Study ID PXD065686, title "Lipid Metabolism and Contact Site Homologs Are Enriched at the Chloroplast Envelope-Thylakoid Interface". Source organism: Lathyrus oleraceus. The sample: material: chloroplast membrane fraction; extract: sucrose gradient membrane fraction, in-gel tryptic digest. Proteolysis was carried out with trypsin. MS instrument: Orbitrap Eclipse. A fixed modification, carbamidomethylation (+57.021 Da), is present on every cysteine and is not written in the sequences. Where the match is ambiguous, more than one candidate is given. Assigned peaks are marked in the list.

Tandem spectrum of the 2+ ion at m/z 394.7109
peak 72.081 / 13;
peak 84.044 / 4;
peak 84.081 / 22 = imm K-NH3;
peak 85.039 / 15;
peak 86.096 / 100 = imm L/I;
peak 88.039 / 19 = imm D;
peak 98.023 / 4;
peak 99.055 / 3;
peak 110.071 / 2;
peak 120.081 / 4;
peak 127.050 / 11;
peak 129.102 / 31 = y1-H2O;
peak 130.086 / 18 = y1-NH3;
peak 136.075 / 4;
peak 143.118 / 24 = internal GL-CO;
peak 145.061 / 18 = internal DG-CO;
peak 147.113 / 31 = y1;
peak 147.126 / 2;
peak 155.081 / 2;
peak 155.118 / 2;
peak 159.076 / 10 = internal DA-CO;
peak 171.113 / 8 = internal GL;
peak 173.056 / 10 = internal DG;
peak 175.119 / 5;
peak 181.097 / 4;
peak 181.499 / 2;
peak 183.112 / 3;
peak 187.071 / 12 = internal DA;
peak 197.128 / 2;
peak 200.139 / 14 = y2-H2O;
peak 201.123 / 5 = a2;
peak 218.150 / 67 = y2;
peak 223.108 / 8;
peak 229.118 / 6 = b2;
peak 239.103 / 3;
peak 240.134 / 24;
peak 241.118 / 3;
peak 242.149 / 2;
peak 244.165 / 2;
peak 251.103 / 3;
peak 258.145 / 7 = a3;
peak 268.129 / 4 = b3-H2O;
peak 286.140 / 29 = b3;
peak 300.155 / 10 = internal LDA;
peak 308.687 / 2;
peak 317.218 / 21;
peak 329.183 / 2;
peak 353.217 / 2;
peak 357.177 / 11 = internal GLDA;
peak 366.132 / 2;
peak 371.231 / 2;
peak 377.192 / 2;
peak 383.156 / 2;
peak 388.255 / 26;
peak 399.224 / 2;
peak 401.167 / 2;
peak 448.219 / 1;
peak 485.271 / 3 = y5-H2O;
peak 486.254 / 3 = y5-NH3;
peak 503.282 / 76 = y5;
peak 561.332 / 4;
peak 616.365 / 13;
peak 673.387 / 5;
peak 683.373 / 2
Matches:
- LDGGLDAK (50%)
- DGINEIK (15%)
- other (35%)
More than one sequence is compatible with the scan.